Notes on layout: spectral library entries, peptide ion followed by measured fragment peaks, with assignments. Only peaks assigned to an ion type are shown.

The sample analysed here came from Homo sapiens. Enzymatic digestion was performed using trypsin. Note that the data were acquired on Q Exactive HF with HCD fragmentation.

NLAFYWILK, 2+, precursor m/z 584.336
120.082	51	Imm-F
129.103	19	y1-H2O+
130.087	10	y1-NH3+
136.076	27	Imm-Y
147.113	21	y1+
159.093	24	Imm-W
200.140	100	a2+
211.109	6	b2-NH3+
228.135	38	b2+
260.198	14	y2+
299.173	15	b3+
373.282	10	y3+
382.175	15	internal AFY
463.234	9	internal YWI
497.219	13	internal FYW
559.359	12	y4+
568.256	20	internal AFYW
610.304	5	internal FYWI
722.425	12	y5+
869.496	19	y6+
940.531	39	y7+
Estimated confidence: confident